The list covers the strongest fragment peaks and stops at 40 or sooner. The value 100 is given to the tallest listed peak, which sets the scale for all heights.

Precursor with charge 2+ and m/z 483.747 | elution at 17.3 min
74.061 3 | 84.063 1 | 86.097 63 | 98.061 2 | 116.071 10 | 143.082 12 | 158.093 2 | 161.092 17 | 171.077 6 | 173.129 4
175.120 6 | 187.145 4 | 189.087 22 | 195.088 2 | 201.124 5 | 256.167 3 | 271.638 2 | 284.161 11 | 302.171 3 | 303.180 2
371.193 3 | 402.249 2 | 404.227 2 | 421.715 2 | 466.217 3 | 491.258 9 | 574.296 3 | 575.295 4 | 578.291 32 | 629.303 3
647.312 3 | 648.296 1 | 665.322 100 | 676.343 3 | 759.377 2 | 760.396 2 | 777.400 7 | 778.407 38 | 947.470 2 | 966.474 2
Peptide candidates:
- STISSSTQR - 99%
PTMs: none
Formula: C37H67N13O17
Calculated monoisotopic mass: 965.4778 Da
Intensity explained: 83%
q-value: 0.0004
Neutral mass: 965.479 Da
Marked peaks:
74.061 3 [imm T] | 84.063 1 [unassigned] | 86.097 63 [imm L/I] | 98.061 2 [unassigned] | 116.071 10 [unassigned] | 143.082 12 [unassigned] | 158.093 2 [y1-NH3] | 161.092 17 [a2] | 171.077 6 [b2-H2O] | 173.129 4 [internal IS-CO]
175.120 6 [y1] | 187.145 4 [unassigned] | 189.087 22 [b2] | 195.088 2 [unassigned] | 201.124 5 [internal IS] | 256.167 3 [unassigned] | 271.638 2 [unassigned] | 284.161 11 [b3-H2O] | 302.171 3 [b3] | 303.180 2 [y2]
371.193 3 [b4-H2O] | 402.249 2 [unassigned] | 404.227 2 [y3] | 421.715 2 [unassigned] | 466.217 3 [unassigned] | 491.258 9 [y4] | 574.296 3 [unassigned] | 575.295 4 [unassigned] | 578.291 32 [y5] | 629.303 3 [unassigned]
647.312 3 [y6-H2O] | 648.296 1 [y6-NH3] | 665.322 100 [y6] | 676.343 3 [unassigned] | 759.377 2 [unassigned] | 760.396 2 [y7-H2O] | 777.400 7 [unassigned] | 778.407 38 [y7] | 947.470 2 [unassigned] | 966.474 2 [unassigned]

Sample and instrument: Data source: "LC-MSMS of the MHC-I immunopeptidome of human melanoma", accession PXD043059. The sample comes from Homo sapiens. The sample: extract: MHC class I immunoprecipitated peptides. Enzyme: none (no digestion step). Data were collected on orbitrap.